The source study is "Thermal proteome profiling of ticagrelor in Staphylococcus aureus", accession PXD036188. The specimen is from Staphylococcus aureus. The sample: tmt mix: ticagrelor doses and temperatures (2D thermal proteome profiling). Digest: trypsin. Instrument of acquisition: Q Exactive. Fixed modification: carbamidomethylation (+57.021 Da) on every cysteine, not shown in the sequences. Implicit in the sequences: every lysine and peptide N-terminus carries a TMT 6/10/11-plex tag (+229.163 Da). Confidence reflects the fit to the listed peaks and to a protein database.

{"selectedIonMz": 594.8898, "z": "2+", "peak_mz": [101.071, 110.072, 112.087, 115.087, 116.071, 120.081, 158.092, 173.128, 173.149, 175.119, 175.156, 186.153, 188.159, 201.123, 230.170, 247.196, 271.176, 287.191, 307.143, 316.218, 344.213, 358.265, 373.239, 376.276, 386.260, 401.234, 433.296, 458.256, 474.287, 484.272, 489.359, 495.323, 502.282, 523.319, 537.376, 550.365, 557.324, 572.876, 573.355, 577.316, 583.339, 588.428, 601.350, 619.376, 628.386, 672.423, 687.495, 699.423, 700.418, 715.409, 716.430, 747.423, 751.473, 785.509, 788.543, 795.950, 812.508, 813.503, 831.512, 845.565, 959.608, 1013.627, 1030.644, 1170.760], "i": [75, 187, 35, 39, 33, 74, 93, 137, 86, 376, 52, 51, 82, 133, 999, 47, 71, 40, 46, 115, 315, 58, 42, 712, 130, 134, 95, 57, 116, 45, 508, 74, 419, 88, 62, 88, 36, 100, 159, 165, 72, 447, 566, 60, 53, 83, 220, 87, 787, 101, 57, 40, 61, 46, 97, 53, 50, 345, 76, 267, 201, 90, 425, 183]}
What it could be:
- NGTVVIK 99%
Modifications: only the fixed ones
Formula: C48[13C]8H99N11[15N]2O14
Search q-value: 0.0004
Taxon: Staphylococcus aureus
Residues the ladder does not order: none
Peak assignments: 173.13: int. TV-CO, 201.12: int. TV, 230.17: cleaved tag, 316.22: a(1), 344.21: b(1), 358.27: y(1)-H2O, 373.24: a(2), 376.28: y(1), 386.26: y(5)-NH3 2+, 401.23: b(2), 474.29: a(3), 484.27: b(3)-H2O, 489.36: y(2), 502.28: b(3), 573.36: a(4), 583.34: b(4)-H2O, 588.43: y(3), 601.35: b(4), 672.42: a(5), 687.50: y(4), 700.42: b(5), 785.51: a(6), 788.54: y(5), 813.50: b(6), 845.57: y(6)